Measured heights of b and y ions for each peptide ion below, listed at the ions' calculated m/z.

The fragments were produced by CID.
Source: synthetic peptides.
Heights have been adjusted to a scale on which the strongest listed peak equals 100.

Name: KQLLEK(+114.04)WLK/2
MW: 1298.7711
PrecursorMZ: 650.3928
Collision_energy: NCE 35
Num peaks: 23
242.168 9 b4(2+)
257.161 9 b2
260.197 7 y2
344.711 1 y4(2+)
370.245 12 b3
409.232 3 y5(2+)
427.758 3 b6(2+)
446.276 26 y3
465.774 11 y6(2+)
483.329 24 b4
520.798 15 b7(2+)
522.316 6 y7(2+)
577.340 89 b8(2+)
586.345 43 y8(2+)
612.372 39 b5
688.414 51 y4
817.457 59 y5
854.509 17 b6
930.541 69 y6
1040.589 23 b7
1043.625 100 y7
1153.673 70 b8
1171.683 76 y8

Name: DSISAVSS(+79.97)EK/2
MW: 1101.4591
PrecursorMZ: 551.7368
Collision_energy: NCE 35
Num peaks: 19
203.066 6 b2
276.155 9 y2
315.131 2 y5(2+)
316.150 8 b3
394.165 2 y7(2+)
403.182 10 b4
443.154 26 y3
450.707 23 y8(2+)
474.219 5 b5
494.223 100 y9(2+)
530.186 41 y4
573.288 9 b6
629.254 22 y5
660.320 13 b7
700.291 22 y6
787.323 68 y7
827.318 6 b8
900.407 13 y8
956.361 4 b9

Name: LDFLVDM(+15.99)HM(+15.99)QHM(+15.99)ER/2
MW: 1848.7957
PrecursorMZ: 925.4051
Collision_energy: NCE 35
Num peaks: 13
376.187 22 b3
574.226 11 y8(2+)
588.256 22 y4
703.366 22 b6
716.314 11 y5
737.815 22 y11(2+)
811.350 100 y12(2+)
850.401 11 b7
863.350 22 y6
1000.409 22 y7
1134.496 22 b9
1147.444 44 y8
1262.471 33 y9

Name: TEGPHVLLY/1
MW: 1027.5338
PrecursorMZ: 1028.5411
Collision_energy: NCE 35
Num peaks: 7
522.231 5 b5
621.299 39 b6
644.377 3 y5
734.383 45 b7
741.429 4 y6
798.451 15 y7
847.467 100 b8

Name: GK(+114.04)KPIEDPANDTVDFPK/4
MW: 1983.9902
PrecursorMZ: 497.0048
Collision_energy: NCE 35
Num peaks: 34
214.634 2 b3(2+)
244.166 5 y2
300.167 2 b2
303.168 11 y5(2+)
319.703 2 b5(2+)
327.178 1 b8(3+)
350.857 7 b9(3+)
353.692 8 y6(2+)
384.224 5 b6(2+)
388.872 6 b10(3+)
391.234 10 y3
411.206 5 y7(2+)
427.214 19 b11(3+)
428.262 9 b3
441.738 16 b7(2+)
460.897 100 b12(3+)
468.227 14 y8(2+)
490.264 5 b8(2+)
506.261 70 y4
525.314 25 b4
532.262 2 b14(3+)
581.285 3 b15(3+)
582.804 25 b10(2+)
605.329 66 y5
613.635 2 b16(3+)
638.398 5 b5
640.318 38 b11(2+)
674.307 1 y12(2+)
690.841 48 b12(2+)
706.377 11 y6
740.376 2 b13(2+)
767.441 1 b6
797.889 2 b14(2+)
821.404 4 y7

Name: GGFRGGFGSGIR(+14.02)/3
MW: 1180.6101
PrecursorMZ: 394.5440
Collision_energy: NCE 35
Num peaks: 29
115.050 3 b2
180.124 1 y3(2+)
189.135 6 y1
209.614 3 b4(2+)
223.640 23 y4(2+)
252.150 31 y5(2+)
262.119 4 b3
266.635 8 b6(2+)
302.219 18 y2
325.685 9 y6(2+)
340.169 46 b7(2+)
354.195 1 y7(2+)
359.240 100 y3
368.680 27 b8(2+)
382.706 94 y8(2+)
412.196 22 b9(2+)
418.220 10 b4
440.707 7 b10(2+)
446.272 43 y4
460.757 7 y9(2+)
475.241 5 b5
497.249 2 b11(2+)
503.294 55 y5
532.263 29 b6
534.291 43 y10(2+)
562.802 2 y11(2+)
650.362 2 y6
679.331 46 b7
736.353 12 b8

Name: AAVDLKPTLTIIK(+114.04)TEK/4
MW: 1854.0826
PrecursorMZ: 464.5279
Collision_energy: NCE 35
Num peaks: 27
143.081 3 b2
242.150 3 b3
276.155 1 y2
310.174 1 y4(2+)
357.177 6 b4
366.716 7 y5(2+)
377.203 7 y3
419.919 3 y10(3+)
423.258 4 y6(2+)
455.274 2 b9(2+)
470.261 3 b5
473.782 2 y7(2+)
500.312 32 y12(3+)
505.798 2 b10(2+)
527.319 1 b14(3+)
538.654 19 y13(3+)
562.340 2 b11(2+)
571.677 100 y14(3+)
580.848 5 y9(2+)
595.356 15 y15(3+)
619.341 15 y4
629.374 5 y10(2+)
732.425 8 y5
749.964 1 y12(2+)
807.477 1 y13(2+)
845.509 1 y6
1010.588 1 b10

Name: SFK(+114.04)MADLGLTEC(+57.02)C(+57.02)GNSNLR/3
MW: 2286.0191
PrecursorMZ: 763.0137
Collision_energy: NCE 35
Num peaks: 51
235.108 5 b2
239.126 1 b3(2+)
245.143 4 y4(2+)
288.203 11 y2
302.164 4 y5(2+)
330.675 4 y6(2+)
340.165 2 b5(2+)
397.679 7 b6(2+)
402.246 26 y3
410.690 13 y7(2+)
454.221 9 b7(2+)
477.246 30 b3
482.731 12 b8(2+)
489.278 41 y4
490.705 39 y8(2+)
539.273 25 b9(2+)
555.227 19 y9(2+)
589.797 24 b10(2+)
603.321 26 y5
605.751 83 y10(2+)
608.286 32 b4
654.319 29 b11(2+)
660.342 82 y6
662.293 58 y11(2+)
679.323 69 b5
690.803 70 y12(2+)
734.334 100 b12(2+)
747.345 55 y13(2+)
794.350 35 b6
804.859 31 y14(2+)
814.349 33 b13(2+)
820.373 54 y7
840.377 27 y15(2+)
842.860 18 b14(2+)
899.881 20 b15(2+)
905.898 29 y16(2+)
907.434 70 b7
943.398 24 b16(2+)
964.456 38 b8
980.404 73 y8
1000.419 36 b17(2+)
1026.967 58 y17(2+)
1056.961 49 b18(2+)
1077.540 50 b9
1100.501 9 y18(2+)
1109.446 28 y9
1178.587 16 b10
1210.494 15 y10
1307.630 15 b11
1380.599 2 y12
1467.661 3 b12

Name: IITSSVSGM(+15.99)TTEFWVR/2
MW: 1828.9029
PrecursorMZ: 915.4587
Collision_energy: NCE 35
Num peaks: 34
274.187 6 y2
328.223 2 b3
415.255 2 b4
460.267 32 y3
502.287 3 b5
543.258 2 y8(2+)
571.769 3 y9(2+)
601.356 11 b6
607.335 61 y4
615.285 2 y10(2+)
664.819 4 y11(2+)
688.388 7 b7
708.335 3 y12(2+)
736.378 18 y5
745.409 2 b8
751.851 10 y13(2+)
802.375 50 y14(2+)
837.425 20 y6
858.917 5 y15(2+)
892.444 13 b9
938.473 29 y7
993.492 6 b10
1085.508 11 y8
1094.540 4 b11
1142.530 58 y9
1223.582 25 b12
1229.562 100 y10
1328.630 22 y11
1370.651 17 b13
1415.662 11 y12
1502.694 7 y13
1556.730 9 b14
1603.742 7 y14
1655.799 13 b15

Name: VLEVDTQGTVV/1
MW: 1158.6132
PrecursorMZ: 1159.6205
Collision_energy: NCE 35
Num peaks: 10
503.282 3 y5
556.298 3 b5
604.330 3 y6
657.345 3 b6
785.404 16 b7
818.425 3 y8
842.425 9 b8
943.473 30 b9
1042.542 100 b10
1060.552 2 y10

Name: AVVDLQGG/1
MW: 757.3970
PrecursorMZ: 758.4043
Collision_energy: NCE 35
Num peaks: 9
261.119 3 y3
270.181 2 b3
374.203 4 y4
385.208 9 b4
489.230 9 y5
498.292 60 b5
588.299 15 y6
626.351 100 b6
683.372 33 b7